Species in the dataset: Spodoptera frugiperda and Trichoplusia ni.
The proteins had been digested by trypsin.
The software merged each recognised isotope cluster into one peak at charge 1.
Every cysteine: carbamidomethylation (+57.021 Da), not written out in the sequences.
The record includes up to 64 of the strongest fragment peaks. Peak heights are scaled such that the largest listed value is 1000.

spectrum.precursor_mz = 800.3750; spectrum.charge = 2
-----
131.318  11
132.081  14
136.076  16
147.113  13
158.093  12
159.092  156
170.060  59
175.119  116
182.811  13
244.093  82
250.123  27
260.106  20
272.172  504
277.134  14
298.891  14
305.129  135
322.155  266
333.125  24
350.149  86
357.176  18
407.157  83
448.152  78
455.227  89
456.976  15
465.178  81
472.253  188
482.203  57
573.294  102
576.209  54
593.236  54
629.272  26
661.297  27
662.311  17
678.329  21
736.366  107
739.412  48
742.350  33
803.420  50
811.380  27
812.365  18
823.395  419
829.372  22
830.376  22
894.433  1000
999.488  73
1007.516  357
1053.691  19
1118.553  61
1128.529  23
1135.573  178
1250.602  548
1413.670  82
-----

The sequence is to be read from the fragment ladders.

The precursor appears at m/z 800.3750 with charge 2+; its neutral mass is 1598.735 Da.

Stepping through the y ions from the C-terminus, beginning from water plus a proton (19.018):
y1 175.119: +156.101 = R
y? 472.253: +297.134 = an open gap
y? 573.294: +101.041 = T
y? 736.366: +163.072 = Y
y? 823.395: +87.029 = S
y? 894.433: +71.038 = A
y? 1007.516: +113.083 = L/I
y? 1135.573: +128.057 = Q
y? 1250.602: +115.029 = a mass that would fit D
y? 1413.670: +163.068 = Y
MH+ exceeds the last y ion by 186.07, corresponding to W

b-ion series, N-terminus onward, starting at 1.007 (a proton):
b2 350.149: +349.142 = a gap (could be W + Y, in either order)
b3 465.178: +115.029 = a mass that would fit D
b4 593.236: +128.058 = Q

From these steps alone: WY[115.029 Da]QLASYT[297.134 Da]R. L stands for leucine or isoleucine, which have the same mass.

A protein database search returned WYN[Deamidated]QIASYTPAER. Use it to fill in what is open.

N[Deamidated] weighs 115.027, for the gap of 115.029.
PAE weighs 297.132, for the gap of 297.134.
Whole peptide: calculated 1598.737 Da, measured 1598.735.

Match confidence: 0.99
Ion assignments: y1 at 175.119, y4 at 472.253, y5 at 573.294, y6 at 736.366, y7 at 823.395, y8 at 894.433, y9 at 1007.516, y10 at 1135.573, y11 at 1250.602, y12 at 1413.670, b2 at 350.149, b3 at 465.178, b4 at 593.236, y1-NH3 at 158.093, y4-NH3 at 455.227, y10-NH3 at 1118.553, b3-NH3 at 448.152, b4-NH3 at 576.209, a2 at 322.155, int(N[Deamidated]Q) at 244.093, int(N[Deamidated]QI) at 357.176, int(YN[Deamidated]Q) at 407.157, immonium Y at 136.076, immonium W at 159.092